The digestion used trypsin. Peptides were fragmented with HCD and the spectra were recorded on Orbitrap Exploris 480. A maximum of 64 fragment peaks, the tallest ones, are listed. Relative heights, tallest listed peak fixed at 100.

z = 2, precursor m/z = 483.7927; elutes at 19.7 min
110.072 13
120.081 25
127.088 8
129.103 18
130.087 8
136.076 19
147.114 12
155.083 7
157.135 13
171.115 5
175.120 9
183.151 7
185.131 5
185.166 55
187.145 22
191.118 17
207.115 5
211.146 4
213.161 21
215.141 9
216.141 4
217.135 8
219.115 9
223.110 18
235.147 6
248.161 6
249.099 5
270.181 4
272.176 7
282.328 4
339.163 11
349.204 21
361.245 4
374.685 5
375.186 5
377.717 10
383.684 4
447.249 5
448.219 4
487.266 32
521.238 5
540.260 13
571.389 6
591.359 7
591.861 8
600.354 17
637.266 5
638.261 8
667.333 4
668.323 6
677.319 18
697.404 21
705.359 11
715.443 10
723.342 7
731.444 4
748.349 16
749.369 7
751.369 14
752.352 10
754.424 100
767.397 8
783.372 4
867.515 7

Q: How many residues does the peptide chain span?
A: A total of 9 residues.

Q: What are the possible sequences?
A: VLGPLSQPR, high, 99%

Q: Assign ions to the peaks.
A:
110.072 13 unknown
120.081 25 unknown
127.088 8 unknown
129.103 18 unknown
130.087 8 unknown
136.076 19 unknown
147.114 12 unknown
155.083 7 unknown
157.135 13 unknown
171.115 5 unknown
175.120 9 y1
183.151 7 unknown
185.131 5 unknown
185.166 55 a2
187.145 22 unknown
191.118 17 unknown
207.115 5 unknown
211.146 4 unknown
213.161 21 b2
215.141 9 unknown
216.141 4 unknown
217.135 8 unknown
219.115 9 unknown
223.110 18 unknown
235.147 6 unknown
248.161 6 unknown
249.099 5 unknown
270.181 4 b3
272.176 7 y2
282.328 4 unknown
339.163 11 unknown
349.204 21 y6 2+
361.245 4 unknown
374.685 5 unknown
375.186 5 unknown
377.717 10 y7 2+
383.684 4 unknown
447.249 5 unknown
448.219 4 unknown
487.266 32 y4
521.238 5 unknown
540.260 13 unknown
571.389 6 unknown
591.359 7 unknown
591.861 8 unknown
600.354 17 y5
637.266 5 unknown
638.261 8 unknown
667.333 4 unknown
668.323 6 unknown
677.319 18 unknown
697.404 21 y6
705.359 11 unknown
715.443 10 unknown
723.342 7 unknown
731.444 4 unknown
748.349 16 unknown
749.369 7 unknown
751.369 14 unknown
752.352 10 unknown
754.424 100 y7
767.397 8 unknown
783.372 4 unknown
867.515 7 y8

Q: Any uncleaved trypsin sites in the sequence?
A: No missed cleavages.

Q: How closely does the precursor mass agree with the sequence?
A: m/z (calc) = 483.7902; error = +5.2 ppm.

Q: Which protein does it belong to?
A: Acylneuraminate cytidylyltransferase (C3Y92_20350, A0A4P6HR43, Solidesulfovibrio carbinolicus), residues 205 to 213.

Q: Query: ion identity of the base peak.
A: The signal at m/z 754.424 corresponds to y7, namely the last 7 residues (GPLSQPR), charge 1+.